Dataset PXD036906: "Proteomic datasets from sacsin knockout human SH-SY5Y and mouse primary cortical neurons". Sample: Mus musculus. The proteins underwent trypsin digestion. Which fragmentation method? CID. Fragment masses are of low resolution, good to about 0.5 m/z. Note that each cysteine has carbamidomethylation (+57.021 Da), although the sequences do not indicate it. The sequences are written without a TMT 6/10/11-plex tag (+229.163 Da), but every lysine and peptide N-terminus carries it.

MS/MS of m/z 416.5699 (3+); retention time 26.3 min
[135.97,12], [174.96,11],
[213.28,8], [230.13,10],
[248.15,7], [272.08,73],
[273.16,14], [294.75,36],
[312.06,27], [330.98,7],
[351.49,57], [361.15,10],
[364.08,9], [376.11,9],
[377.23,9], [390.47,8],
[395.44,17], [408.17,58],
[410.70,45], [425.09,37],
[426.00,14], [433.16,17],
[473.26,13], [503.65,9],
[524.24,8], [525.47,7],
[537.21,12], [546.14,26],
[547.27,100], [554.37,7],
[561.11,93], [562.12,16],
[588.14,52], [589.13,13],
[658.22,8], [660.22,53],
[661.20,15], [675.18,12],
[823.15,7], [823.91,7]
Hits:
#1 TSEIYIHR (very strong)
Chemical formula: C53[13C]4H91N14[15N]O16
Calculated monoisotopic mass: 1246.6873 Da
Error: +0.5 ppm
Explained intensity: 51%
Organism: Mus musculus
Observed mass: 1246.688 Da
Labelled peaks:
y1: 174.96
y2: 312.06
y3: 425.09
y3(2+): 213.28
y4: 588.14
y4(2+): 294.75
y5(2+): 351.49
b3: 547.27
b4: 660.22
b7(2+): 537.21
precursor-18(3+): 410.70
Y immonium: 135.97
y3 isotope: 426.00
y4 isotope: 589.13
b4 isotope: 661.20